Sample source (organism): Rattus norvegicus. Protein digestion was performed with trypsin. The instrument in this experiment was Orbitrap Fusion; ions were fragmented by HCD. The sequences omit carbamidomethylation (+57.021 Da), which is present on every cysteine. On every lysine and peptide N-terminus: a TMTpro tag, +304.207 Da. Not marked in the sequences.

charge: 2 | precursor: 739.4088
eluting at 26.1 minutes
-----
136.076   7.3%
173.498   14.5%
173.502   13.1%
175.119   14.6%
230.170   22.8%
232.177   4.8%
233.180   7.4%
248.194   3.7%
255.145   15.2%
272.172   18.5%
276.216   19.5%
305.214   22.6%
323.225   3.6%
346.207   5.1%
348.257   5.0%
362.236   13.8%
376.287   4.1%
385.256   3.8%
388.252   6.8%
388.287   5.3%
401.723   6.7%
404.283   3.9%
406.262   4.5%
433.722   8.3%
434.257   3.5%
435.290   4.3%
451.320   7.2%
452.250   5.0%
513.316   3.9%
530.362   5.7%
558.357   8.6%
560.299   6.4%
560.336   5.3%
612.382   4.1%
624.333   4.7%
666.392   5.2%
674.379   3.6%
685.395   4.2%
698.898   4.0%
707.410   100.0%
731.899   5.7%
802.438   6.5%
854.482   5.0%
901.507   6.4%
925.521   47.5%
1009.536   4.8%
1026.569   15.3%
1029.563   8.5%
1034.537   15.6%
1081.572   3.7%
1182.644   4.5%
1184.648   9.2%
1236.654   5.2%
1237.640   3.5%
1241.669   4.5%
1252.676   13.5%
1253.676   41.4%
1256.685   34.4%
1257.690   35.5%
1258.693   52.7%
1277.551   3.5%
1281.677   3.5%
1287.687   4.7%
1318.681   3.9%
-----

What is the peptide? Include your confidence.
M(ox)TANQVQIPR, 99%

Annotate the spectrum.
175.119  y1 +R
272.172  y2 +P
385.256  y3 +I
513.316  y4 +Q
612.382  y5 +V
854.482  y7 +NQ
925.521  y8 +A
1026.569  y9 +T
452.250  b1 +M(ox)
624.333  b3 +TA
255.145  y2-NH3
1009.536  y9-NH3
560.336  b3-CH4SO
674.379  b4-CH4SO
802.438  b5-CH4SO
901.507  b6-CH4SO
1029.563  b7-CH4SO
707.410  parent-CH4SO^2+
305.214  tag ion